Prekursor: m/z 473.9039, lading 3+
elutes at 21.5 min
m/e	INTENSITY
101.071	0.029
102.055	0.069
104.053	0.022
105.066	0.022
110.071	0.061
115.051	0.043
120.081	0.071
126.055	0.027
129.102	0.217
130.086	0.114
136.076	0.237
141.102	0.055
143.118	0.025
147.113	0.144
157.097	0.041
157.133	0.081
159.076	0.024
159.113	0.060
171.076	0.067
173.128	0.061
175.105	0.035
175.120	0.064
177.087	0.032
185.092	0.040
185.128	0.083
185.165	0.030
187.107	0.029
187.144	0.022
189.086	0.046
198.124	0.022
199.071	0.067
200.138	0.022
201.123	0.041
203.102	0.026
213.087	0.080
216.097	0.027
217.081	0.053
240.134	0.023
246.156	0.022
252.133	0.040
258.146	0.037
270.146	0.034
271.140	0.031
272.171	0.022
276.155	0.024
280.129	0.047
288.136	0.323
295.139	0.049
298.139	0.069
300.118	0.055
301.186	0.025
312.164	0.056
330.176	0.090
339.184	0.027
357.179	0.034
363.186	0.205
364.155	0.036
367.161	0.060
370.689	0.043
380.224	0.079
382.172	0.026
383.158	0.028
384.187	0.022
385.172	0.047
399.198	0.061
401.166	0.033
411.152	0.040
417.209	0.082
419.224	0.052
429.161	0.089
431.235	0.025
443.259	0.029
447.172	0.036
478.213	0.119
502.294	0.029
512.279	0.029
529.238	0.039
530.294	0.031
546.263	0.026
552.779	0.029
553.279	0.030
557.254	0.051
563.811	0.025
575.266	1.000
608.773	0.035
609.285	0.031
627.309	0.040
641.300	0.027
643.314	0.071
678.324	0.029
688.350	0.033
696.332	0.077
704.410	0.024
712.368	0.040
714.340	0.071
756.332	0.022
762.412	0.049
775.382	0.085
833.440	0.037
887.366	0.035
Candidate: ESVSK(+114.04)SLPDSEK
Confidence: very strong, 99%
Chemical formula: C58H98N16O25
Precursor error: +0.7 ppm
Backbone bonds with an ion: 9 of 11
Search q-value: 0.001
Precursor neutral mass: 1418.690 Da
Residues the ladder does not order: E1-S2, S4-K5
What each peak is:
147.11  y1
276.16  y2
363.19  y3
478.21  y4
575.27  y5
288.14  y5++
688.35  y6
775.38  y7
552.78  y9++
217.08  b2
129.10  y1-H2O
130.09  y1-NH3
258.15  y2-H2O
557.25  y5-H2O
199.07  b2-H2O
298.14  b3-H2O
385.17  b4-H2O
627.31  b5-H2O
714.34  b6-H2O
102.06  a1
189.09  a2
159.11  int(SV-CO)
173.13  int(SL-CO)
185.09  int(PD-CO)
187.11  int(SV)
201.12  int(SL)
213.09  int(PD)
300.12  int(PDS)
312.16  int(SK(+114.04)-H2O)
330.18  int(SK(+114.04))
399.20  int(SK(+114.04)S-H2O)
417.21  int(SK(+114.04)S)
429.16  int(PDSE)
443.26  int(K(+114.04)SL)
530.29  int(SK(+114.04)SL)
553.28  y9++ M+1

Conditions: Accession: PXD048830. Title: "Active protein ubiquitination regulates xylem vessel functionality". The biological source of the sample is Arabidopsis thaliana. Conditions of this sample: material: seedling; treatment: dexamethasone (DEX); dose: 10 uM; time: 6 h; medium: Murashige and Skoog medium; extract: ubiquitin remnant (K-ε-GG) peptide immunoprecipitation. Peptides were generated by digestion with trypsin. Instrument: Q Exactive Plus, HCD.